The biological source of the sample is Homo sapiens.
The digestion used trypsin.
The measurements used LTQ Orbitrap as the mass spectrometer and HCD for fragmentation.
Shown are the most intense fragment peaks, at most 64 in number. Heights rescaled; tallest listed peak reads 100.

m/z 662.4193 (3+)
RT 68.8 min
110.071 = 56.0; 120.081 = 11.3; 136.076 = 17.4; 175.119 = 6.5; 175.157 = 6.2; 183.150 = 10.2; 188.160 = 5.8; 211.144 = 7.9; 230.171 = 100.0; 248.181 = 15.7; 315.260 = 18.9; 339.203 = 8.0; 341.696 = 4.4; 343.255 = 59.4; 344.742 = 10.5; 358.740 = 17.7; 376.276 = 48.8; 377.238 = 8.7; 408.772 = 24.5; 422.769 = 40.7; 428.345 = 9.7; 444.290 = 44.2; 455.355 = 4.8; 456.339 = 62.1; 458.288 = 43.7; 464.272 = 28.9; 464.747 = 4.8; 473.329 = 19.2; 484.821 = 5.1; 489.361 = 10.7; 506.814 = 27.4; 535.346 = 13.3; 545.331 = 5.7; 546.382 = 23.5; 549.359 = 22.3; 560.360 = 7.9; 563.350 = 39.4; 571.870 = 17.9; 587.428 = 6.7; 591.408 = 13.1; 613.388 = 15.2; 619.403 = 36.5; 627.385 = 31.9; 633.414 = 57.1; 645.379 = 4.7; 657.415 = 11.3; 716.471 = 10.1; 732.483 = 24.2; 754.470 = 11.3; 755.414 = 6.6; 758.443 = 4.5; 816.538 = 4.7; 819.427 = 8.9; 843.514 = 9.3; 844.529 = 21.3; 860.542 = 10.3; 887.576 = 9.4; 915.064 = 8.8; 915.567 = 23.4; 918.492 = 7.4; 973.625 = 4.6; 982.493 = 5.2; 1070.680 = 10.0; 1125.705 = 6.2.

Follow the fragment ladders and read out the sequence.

The precursor at m/z 662.4193 with charge 3+ has a neutral mass of 1984.236 Da.

y series from the C-terminal end, starting value H2O + H+ (19.018):
y1 376.276: +357.258 = K(+229.16)
y2 489.361: +113.085 = L/I
y3 546.382: +57.021 = G
y4 633.414: +87.032 = S
y5 732.483: +99.069 = V
y6 860.542: +128.059 = Q
y7 973.625: +113.083 = L/I
y8 1070.680: +97.055 = P
Final y -> MH+: 914.56 = a gap, not read here

b series, read from the N-terminus, beginning at a proton (1.007):
b1 587.428: +586.421 = K(+229.16) with the terminal +229.16
b2 716.471: +129.043 = E
b3 844.529: +128.058 = Q
b4 915.567: +71.038 = A
b6 1125.705: +210.138 = possibly L/I + P

Matched to [TMT6plex]-K[TMT6plex]EQAPLQVSGIK[TMT6plex], 1984.229 Da calc. The ladders do not distinguish L from I.

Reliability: almost certain
Interpreted peaks:
tag ion	230.17
internal PLQ	339.20
b2++	358.74
y1	376.28
b3++	422.77
b4++	458.29
y2	489.36
b5++	506.81
y3	546.38
b6++	563.35
b1	587.43
b7++	627.39
y4	633.41
b2	716.47
y5	732.48
a3	816.54
y6-NH3	843.51
b3	844.53
y6	860.54
a4	887.58
b4	915.57
y7	973.63
y8	1070.68
b6	1125.71